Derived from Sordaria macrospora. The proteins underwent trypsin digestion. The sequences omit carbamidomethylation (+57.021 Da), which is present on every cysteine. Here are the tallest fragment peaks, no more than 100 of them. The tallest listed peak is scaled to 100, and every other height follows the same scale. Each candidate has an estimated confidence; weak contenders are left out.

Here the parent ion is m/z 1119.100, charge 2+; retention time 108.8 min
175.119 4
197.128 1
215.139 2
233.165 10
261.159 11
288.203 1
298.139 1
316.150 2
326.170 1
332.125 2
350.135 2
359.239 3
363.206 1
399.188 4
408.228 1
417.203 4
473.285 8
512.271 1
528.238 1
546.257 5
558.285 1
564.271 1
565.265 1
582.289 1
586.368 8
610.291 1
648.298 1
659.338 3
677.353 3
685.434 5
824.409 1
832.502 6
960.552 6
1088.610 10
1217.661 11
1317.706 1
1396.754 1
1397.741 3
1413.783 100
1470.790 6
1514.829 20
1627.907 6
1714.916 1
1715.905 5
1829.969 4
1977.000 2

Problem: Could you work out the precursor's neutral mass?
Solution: The m/z less the proton mass (1.00728), all multiplied by 2, is 2236.185 Da.

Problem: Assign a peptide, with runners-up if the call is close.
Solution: LFFN(+0.98)SLTPVEQQFVINAIR
Estimated confidence: probable, 90%

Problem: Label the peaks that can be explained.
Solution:
- 175.119: y1
- 197.128: internal PV
- 215.139: internal LT
- 233.165: a2
- 261.159: b2
- 288.203: y2
- 298.139: internal N(+0.98)SL-H2O
- 316.150: internal N(+0.98)SL
- 326.170: internal PVE
- 332.125: internal FN(+0.98)S-H2O
- 350.135: internal FN(+0.98)S
- 359.239: y3
- 408.228: b3
- 473.285: y4
- 582.289: a5
- 586.368: y5
- 610.291: b5
- 685.434: y6
- 824.409: b7
- 832.502: y7
- 960.552: y8
- 1088.610: y9
- 1217.661: y10
- 1396.754: y12-NH3
- 1413.783: y12
- 1514.829: y13
- 1627.907: y14
- 1829.969: y16

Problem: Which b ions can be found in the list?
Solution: b2, b3, b5 and b7.

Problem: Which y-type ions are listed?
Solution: y1, y2, y3, y4, y5, y6, y7, y8, y9, y10, y12, y13, y14 and y16.